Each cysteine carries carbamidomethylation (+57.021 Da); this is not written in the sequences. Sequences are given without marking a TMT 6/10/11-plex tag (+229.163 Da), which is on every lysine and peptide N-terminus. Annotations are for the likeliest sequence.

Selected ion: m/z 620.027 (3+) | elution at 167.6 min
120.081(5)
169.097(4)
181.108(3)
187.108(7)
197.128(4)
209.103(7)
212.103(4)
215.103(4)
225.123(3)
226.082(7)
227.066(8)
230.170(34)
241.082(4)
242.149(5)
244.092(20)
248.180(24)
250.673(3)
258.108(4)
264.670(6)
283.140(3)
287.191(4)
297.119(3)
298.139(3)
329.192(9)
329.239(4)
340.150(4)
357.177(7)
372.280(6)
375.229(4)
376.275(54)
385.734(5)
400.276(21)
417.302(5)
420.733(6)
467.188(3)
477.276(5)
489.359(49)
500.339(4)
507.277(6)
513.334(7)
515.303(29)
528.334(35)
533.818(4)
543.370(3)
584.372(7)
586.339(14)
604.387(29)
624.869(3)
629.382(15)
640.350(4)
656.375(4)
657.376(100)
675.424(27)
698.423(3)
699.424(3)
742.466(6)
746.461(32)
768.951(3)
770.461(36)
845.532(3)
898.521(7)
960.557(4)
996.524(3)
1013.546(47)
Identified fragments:
  187.11 int(DV-CO)
  215.10 int(DV)
  230.17 whole tag
  242.15 int(LQ)
  244.09 int(QD)
  258.11 int(QE)
  287.19 b1
  357.18 int(LQD)
  372.28 a2
  376.28 y1
  400.28 b2
  489.36 y2
  500.34 a3
  528.33 b3
  604.39 y3
  629.38 a4
  640.35 b4-NH3
  657.38 b4
  675.42 y4
  742.47 a5
  746.46 y5
  770.46 b5
  845.53 y6
  898.52 b6
  960.56 y7
  996.52 b7-NH3
  1013.55 b7
Interpretation: GLQELQDVAADLK (0.99)
Modifications: only the fixed ones | Theoretical neutral mass: 1857.0613 Da | Bond coverage: 12 of 12 | Protein: Protein Wnt-11 (WNT11, O96014) | Protein positions: 226-238 | Organism: Homo sapiens | Neutral mass: 1857.059 Da | Residues whose order the peaks leave open: none

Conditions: Sampled organism(s): Homo sapiens. The sample: material: lung tissue; clinical group: never-smoker lung adenocarcinoma without EGFR or ALK alteration; extract: tryptic peptides, high-pH reversed-phase fraction, global proteome; fraction: 16. The proteins were cleaved with trypsin. Instrument = Q Exactive; fragmentation = HCD.